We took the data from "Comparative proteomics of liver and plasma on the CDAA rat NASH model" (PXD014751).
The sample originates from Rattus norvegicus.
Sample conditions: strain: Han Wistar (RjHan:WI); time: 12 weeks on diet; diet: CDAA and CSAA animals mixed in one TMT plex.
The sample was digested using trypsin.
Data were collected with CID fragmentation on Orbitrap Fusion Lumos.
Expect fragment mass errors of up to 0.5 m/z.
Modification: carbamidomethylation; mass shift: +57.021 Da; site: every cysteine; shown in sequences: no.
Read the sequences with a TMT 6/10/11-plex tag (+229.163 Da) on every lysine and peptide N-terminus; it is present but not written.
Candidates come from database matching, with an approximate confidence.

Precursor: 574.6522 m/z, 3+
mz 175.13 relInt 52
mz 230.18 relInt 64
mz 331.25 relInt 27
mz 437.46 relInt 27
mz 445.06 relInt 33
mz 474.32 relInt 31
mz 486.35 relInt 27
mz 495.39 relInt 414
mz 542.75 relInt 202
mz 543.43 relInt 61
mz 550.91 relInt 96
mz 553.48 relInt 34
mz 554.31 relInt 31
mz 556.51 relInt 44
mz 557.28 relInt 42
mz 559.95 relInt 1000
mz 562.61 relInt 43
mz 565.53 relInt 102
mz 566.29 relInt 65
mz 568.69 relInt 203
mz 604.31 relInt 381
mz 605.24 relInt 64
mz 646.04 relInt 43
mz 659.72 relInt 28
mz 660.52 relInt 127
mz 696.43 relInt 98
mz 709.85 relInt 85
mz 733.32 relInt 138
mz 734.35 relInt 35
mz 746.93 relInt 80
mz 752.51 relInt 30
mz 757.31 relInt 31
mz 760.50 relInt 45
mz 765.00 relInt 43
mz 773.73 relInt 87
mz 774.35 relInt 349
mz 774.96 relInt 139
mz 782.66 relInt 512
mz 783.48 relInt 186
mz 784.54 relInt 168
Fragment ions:
y1: 175.13
b1: 331.25
y6^2: 445.06
y7^2: 495.39
y8-H2O^2: 550.91
y8^2: 559.95
precursor-H2O^3: 568.69
b4: 604.31
b4 M+1: 605.24
y10^2: 646.04
b9^2: 660.52
y11^2: 696.43
b10^2: 709.85
b5: 733.32
b5 M+1: 734.35
y4: 760.50
b11^2: 774.35
Interpretation: TTGDETGAKVER
Confidence: almost certain
PTMs: only the fixed ones
Chemical formula: C66[13C]8H126N18[15N]2O26
Calculated monoisotopic mass: 1720.9361 Da
Error: -0.8 ppm
Observed mass: 1720.935 Da